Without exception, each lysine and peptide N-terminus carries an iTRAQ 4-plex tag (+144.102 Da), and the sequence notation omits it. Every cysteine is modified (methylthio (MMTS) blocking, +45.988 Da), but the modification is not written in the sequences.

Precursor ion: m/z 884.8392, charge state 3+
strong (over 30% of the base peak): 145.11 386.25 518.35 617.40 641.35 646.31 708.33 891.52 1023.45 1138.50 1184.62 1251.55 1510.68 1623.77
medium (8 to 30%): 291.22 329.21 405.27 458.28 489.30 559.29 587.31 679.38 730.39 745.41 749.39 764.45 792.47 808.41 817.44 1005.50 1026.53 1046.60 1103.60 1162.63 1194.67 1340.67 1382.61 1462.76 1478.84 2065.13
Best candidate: AIEEPLRQIVANAGGEGSVVLNK (90%)
PTMs: only the fixed ones | Calculated monoisotopic mass: 2651.4850 Da | Error: +4.1 ppm | Intensity explained: 18% | Backbone bonds with an ion: 8 of 22 | Protein's organism: Acidithiobacillus ferrooxidans | Neutral mass: 2651.496 Da | Residues whose order the peaks leave open: A1-I2, P5-N12, G15-V19, L21-N22
Explained peaks:
291.22: y(1)
518.35: y(3)
587.31: b(4)
617.40: y(4)
1046.60: y(9)
1103.60: y(10)
1162.63: y(21) 2+
1478.84: b(12)

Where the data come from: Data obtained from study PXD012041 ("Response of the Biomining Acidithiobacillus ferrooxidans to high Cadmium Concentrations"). Sample organism: Acidithiobacillus ferrooxidans ATCC 53993. Experimental condition: strain: ATCC 53993; material: cells; itraq mix: control (114), adapted to 100 mM CdSO4 (115), 60 min shock in 75 mM CdSO4 (116). Digestion: trypsin. Recorded on TripleTOF 5600.